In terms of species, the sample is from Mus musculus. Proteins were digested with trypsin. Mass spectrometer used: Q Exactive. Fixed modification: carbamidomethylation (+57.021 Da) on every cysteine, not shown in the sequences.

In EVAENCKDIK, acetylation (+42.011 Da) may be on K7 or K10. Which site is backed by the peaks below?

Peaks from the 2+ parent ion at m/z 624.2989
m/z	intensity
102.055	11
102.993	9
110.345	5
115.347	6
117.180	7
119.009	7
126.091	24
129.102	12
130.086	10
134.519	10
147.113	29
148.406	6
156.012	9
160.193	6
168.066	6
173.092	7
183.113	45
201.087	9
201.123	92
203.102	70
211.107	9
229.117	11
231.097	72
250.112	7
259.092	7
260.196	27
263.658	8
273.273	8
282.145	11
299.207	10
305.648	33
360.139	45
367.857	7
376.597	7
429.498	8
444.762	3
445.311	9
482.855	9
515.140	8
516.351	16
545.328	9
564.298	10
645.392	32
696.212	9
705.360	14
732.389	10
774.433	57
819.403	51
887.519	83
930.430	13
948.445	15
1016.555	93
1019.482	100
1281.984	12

When tested against y_1 at 147.113 and y_2 at 260.196, the placement at K7 holds and the placement at K10 does not. Modified at K7: EVAENCK[+42.0106]DIK.

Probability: 0.99
What each peak is:
- a_1, 102.055
- Imm-K(ac)-NH3, 126.091
- y_1-H2O, 129.102
- y_1-NH3, 130.086
- y_1, 147.113
- a_2, 201.123
- b_2-H2O, 211.107
- b_2, 229.117
- y_2, 260.196
- b_3-H2O, 282.145
- y_4, 545.328
- y_5, 705.360
- y_6, 819.403
- y_7-H2O, 930.430
- y_7, 948.445
- y_8, 1019.482